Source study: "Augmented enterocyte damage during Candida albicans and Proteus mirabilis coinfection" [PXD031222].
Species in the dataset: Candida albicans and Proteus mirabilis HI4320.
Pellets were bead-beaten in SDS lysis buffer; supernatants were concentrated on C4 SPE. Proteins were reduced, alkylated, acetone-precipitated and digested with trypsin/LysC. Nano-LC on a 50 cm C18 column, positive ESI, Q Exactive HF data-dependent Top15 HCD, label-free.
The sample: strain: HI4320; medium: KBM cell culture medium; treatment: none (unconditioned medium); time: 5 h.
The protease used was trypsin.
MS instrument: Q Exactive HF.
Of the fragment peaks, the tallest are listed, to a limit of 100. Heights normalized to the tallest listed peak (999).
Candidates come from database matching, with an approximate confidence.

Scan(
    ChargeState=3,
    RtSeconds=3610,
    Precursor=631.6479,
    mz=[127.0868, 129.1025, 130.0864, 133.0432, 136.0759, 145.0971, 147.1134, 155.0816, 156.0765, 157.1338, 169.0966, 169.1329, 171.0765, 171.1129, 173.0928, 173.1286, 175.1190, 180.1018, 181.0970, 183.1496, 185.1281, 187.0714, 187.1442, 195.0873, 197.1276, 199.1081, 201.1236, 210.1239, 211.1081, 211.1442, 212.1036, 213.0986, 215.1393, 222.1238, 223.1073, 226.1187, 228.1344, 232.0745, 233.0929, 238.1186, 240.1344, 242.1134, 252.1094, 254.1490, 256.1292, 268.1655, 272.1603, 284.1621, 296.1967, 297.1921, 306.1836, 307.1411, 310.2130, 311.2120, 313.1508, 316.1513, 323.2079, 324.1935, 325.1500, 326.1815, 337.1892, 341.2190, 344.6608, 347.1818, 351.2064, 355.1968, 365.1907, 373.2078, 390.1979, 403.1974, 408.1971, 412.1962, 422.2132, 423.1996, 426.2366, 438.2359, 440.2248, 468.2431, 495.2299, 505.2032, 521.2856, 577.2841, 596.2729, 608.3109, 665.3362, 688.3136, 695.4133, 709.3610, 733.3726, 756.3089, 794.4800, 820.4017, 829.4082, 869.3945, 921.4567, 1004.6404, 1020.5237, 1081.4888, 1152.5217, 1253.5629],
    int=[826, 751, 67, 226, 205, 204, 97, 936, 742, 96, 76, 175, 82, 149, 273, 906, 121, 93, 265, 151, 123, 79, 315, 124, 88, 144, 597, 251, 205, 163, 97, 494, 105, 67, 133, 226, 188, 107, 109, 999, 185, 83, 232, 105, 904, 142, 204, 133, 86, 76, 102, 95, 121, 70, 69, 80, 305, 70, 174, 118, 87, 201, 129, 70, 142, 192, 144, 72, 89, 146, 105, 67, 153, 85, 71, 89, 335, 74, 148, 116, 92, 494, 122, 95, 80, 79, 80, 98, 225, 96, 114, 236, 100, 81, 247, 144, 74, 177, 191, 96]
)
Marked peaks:
m/z 156.08: y1 +H
m/z 213.10: y2 +G
m/z 326.18: y3 +I
m/z 440.22: y4 +N
m/z 577.28: y5 +H
m/z 733.37: y7 +GV
m/z 820.40: y8 +S
m/z 921.46: y9 +T
m/z 1081.49: y10 +C(cam)
m/z 1152.52: y11 +A
m/z 1253.56: y12 +T
m/z 155.08: b2 +GP
m/z 256.13: b3 +T
m/z 195.09: y2-H2O
m/z 422.21: y4-H2O
m/z 423.20: y4-NH3
m/z 212.10: y4-NH3++
m/z 238.12: b3-H2O
m/z 351.21: b4-H2O
m/z 438.24: b5-H2O
m/z 127.09: a2
m/z 228.13: a3
m/z 254.15: int(SIA-H2O)
m/z 272.16: int(SIA)
m/z 365.19: int(HNI)
m/z 373.21: int(SIAT)
m/z 408.20: int(GVHN)
m/z 133.04: Imm-C(cam)
Candidates, best first: {"GPTISIATAC(cam)TSGVHNIGH": 0.99}
Mods: carbamidomethylation on C10 | Molecular formula: C79H129N25O27S | Cleavages seen: 13 of 18 | From protein: 3-oxoacyl-[acyl-carrier-protein] synthase 2 (fabF, B4ETD1) | Residues: 156-174 | Species: Proteus mirabilis | Measured neutral mass: 1891.922 Da | Specificity: one end was not made by the enzyme